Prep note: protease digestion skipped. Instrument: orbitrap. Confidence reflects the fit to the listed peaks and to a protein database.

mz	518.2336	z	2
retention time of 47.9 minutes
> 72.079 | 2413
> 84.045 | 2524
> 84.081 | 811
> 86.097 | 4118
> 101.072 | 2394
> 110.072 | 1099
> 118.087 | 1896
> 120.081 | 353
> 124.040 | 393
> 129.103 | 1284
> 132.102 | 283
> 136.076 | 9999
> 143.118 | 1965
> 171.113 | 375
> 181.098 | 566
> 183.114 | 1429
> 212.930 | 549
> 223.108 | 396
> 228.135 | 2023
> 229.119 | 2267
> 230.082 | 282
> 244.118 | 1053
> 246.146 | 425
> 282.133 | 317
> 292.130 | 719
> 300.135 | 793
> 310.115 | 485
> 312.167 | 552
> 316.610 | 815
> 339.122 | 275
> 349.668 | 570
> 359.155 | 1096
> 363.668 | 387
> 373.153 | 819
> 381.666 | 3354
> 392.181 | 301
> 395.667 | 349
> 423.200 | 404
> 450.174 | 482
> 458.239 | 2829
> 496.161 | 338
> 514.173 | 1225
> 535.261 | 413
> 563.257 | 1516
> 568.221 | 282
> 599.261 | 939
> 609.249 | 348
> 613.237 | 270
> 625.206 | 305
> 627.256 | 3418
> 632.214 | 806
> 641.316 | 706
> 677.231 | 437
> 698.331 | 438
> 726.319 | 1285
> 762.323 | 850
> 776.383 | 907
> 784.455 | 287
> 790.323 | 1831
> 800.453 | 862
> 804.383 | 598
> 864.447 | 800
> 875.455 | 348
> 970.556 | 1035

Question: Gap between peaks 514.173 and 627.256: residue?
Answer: Between the peaks lies a gap of 113.083, matching leucine or isoleucine (L/I), for which the residue mass is 113.084.

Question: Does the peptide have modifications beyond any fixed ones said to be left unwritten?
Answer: Yes. The peptide carries the following: oxidation on M2.

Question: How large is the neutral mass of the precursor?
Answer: 1034.453 Da, the result of (m/z minus 1.00728) times 2.

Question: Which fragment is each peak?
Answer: y1 +V = 118.087 | y2 +Q = 246.146 | b5 = 514.173 | b6 +I = 627.256 | b7 +Y = 790.323 | b7(2+) = 395.667 | y2-H2O = 228.135 | y2-NH3 = 229.119 | y3-NH3 = 392.181 | b5-CH4SO = 450.174 | b5-H2O = 496.161 | b6-CH4SO = 563.257 | b6-H2O = 609.249 | b7-CH4SO = 726.319 | a6 = 599.261 | a7 = 762.323 | internal YQ = 292.130 | internal GHD = 310.115 | internal GHDI = 423.200 | immonium V = 72.079 | immonium Q-NH3 = 84.045 | immonium L/I = 86.097 | immonium Q = 101.072 | immonium H = 110.072 | immonium Y = 136.076

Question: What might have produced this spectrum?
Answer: GM[Oxidation]GHDIYQV
Estimated confidence: high, 99%

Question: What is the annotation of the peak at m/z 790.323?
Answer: m/z 790.323, ion b7, the first 7 residues (GMGHDIY), charge 1+.